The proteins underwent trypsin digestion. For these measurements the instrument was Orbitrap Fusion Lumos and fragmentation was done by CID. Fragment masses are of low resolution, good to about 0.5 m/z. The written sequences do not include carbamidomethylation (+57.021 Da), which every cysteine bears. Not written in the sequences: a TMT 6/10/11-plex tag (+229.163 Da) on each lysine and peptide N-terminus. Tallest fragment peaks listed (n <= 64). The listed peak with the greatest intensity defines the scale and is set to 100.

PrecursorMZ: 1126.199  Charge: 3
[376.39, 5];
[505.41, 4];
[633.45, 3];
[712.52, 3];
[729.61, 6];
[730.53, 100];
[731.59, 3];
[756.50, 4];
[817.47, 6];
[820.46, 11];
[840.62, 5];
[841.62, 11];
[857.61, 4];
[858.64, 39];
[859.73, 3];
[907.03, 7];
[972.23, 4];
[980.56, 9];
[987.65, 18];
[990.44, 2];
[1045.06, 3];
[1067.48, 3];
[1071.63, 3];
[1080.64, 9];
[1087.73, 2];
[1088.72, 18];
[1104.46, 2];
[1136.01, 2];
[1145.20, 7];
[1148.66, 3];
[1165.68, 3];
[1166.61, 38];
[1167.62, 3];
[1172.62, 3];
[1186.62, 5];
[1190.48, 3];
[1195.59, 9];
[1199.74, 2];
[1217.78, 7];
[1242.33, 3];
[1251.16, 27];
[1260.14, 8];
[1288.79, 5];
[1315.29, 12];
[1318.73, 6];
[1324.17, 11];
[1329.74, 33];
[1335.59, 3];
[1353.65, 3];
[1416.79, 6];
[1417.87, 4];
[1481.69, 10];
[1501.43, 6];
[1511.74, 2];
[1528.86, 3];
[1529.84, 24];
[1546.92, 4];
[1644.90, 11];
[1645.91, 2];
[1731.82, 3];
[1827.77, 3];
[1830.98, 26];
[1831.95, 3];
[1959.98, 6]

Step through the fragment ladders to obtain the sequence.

The precursor's neutral mass is 3375.575 Da, given m/z 1126.199 and charge 3+.

The y-ion series, read from the C-terminus, with a start of 19.018 (water plus a proton):
y1 376.39: +357.37 = K(+229.16)
y3 633.45: +257.06 = a mass that would fit A + W, or C(+57.02) + P, or E + Q, or R + T
y4 730.53: +97.08 = P
y5 858.64: +128.11 = Q
y6 987.65: +129.01 = E
y7 1088.72: +101.07 = T
y8 1217.78: +129.06 = E
y9 1288.79: +71.01 = A
y11 1546.92: +258.13 = perhaps E + E
Subtract the last y ion from the whole peptide (MH+): 1829.66 = an open gap

Start at 1.007 (a proton) and follow the b series from the N-terminus:
b? 820.46: +819.45 = an open gap
b? 980.56: +160.10 = C(+57.02)
b? 1067.48: +86.92 = S
b? 1166.61: +99.13 = V
b? 1329.74: +163.13 = Y
b? 1416.79: +87.05 = S
b? 1529.84: +113.05 = L/I
b? 1644.90: +115.06 = D
b? 1731.82: +86.92 = S
b? 1830.98: +99.16 = V
b? 1959.98: +129.00 = E

Given the precursor mass, the b ion at 1959.98 and the y ion at 1288.79 break bonds that are 128.82 apart: E

Reading, N- to C-terminus: <819.45>CSVYSLDSVEEAETEQP<257.06>K (unresolved stretches are given as masses). Mass does not tell L from I, so L stands for either.

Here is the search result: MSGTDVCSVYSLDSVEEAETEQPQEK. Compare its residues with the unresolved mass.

819.45: [TMT6plex]-MSGTDV, 819.400 by calculation
257.06: QE, 257.101 by calculation
Calculated mass 3375.574 Da; observed 3375.575 Da.

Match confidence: 99%
Peaks accounted for: 730.53 = y4, 858.64 = y5, 1166.61 = b9, 1329.74 = b10, 1251.16 = b21-H2O²⁺, 1830.98 = b15, 1529.84 = b12, 1088.72 = y7, 987.65 = y6, 1315.29 = b22-H2O²⁺, 1644.90 = b13, 1324.17 = b22²⁺, 841.62 = y5-NH3, 820.46 = b6, 980.56 = b7, 1195.59 = b20²⁺, 1080.64 = b18²⁺, 1260.14 = b21²⁺, 1217.78 = y8, 1145.20 = b19²⁺, 907.03 = b15-H2O²⁺, 1959.98 = b16, 1501.43 = b25²⁺, 1416.79 = b11, 1288.79 = y9, 1186.62 = b20-H2O²⁺, 840.62 = y5-H2O, 376.39 = y1, 857.61 = b14-H2O²⁺, 1546.92 = y11, 1045.06 = b17²⁺, 1528.86 = y11-H2O, 1731.82 = b14, 1148.66 = b9-H2O, 859.73 = y5+i, 1067.48 = b8, 1831.95 = b15+i, 1167.62 = b9+i, 712.52 = y4-H2O, 731.59 = y4+i, 633.45 = y3, 1511.74 = b12-H2O